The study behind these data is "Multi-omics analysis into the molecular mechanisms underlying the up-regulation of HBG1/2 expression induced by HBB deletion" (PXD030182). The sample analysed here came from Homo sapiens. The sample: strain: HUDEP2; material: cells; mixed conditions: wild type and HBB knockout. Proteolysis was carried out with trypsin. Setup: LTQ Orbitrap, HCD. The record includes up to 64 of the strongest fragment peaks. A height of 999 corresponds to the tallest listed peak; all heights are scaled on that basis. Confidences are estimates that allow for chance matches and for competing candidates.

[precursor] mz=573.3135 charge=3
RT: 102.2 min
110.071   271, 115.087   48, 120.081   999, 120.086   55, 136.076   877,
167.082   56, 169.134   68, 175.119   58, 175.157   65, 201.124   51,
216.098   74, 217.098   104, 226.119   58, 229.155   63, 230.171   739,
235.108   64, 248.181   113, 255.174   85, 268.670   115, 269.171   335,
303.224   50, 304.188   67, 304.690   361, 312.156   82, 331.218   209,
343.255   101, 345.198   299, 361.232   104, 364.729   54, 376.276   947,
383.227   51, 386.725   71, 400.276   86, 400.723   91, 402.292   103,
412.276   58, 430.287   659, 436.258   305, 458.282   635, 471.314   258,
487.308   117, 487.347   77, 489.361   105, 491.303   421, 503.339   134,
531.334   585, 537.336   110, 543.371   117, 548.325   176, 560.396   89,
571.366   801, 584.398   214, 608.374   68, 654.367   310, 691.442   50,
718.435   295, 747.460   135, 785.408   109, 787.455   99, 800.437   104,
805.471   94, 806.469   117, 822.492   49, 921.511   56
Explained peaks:
376.28  y_1 +K[+229.1629]
491.30  y_2 +D
654.37  y_3 +Y
785.41  y_4 +M
345.20  b_1 +[+229.1629]-D
458.28  b_2 +L
571.37  b_3 +L
718.44  b_4 +F
805.47  b_5 +S
787.46  b_5-H2O
430.29  a_2
543.37  a_3
216.10  int. SQ
217.10  int. FS-H2O
235.11  int. FS
120.08  imm(F)
136.08  imm(Y)
230.17  whole tag
Peptide: [+229.1629]-DLLFSQMYDK[+229.1629] [very high]
Precursor error: +1.4 ppm
Matched intensity: 57%
Cleavages seen: 9 of 9
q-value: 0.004
Order taken from the database: none